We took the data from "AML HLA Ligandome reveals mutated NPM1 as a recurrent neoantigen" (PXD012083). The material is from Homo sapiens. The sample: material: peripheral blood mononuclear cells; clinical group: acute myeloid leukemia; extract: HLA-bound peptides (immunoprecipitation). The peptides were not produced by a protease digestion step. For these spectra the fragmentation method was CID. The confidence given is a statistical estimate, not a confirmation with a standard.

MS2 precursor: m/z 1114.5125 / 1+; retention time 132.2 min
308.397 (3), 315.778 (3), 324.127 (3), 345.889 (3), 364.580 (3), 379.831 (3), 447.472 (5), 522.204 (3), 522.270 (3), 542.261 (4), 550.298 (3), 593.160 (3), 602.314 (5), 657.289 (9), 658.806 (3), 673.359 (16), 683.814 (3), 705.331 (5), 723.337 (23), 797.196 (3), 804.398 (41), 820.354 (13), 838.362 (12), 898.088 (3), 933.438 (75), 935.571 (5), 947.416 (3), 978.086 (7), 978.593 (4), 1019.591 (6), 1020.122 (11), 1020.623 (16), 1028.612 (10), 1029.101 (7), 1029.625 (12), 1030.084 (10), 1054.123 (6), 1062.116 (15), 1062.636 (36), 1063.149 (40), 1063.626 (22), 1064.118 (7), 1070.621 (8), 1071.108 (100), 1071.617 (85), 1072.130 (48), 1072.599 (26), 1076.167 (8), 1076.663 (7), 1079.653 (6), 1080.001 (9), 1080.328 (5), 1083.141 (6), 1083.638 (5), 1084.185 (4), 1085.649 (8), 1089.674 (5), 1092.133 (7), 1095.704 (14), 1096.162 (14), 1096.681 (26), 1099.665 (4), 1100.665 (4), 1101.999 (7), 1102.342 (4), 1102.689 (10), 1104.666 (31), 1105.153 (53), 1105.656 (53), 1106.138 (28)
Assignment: YIDPIAMEY
Conf.: almost certain
Formula: C52H75N9O16S; Matched intensity: 18%; Species: Homo sapiens; Measured neutral mass: 1113.505 Da; Residues the ladder does not order: Y1-I2, P4-I5
Marked peaks: y6+ (723.337), y7+ (838.362), b5+ (602.314), b6+ (673.359), b7+ (804.398), b8+ (933.438), y6-H2O+ (705.331), y7-H2O+ (820.354)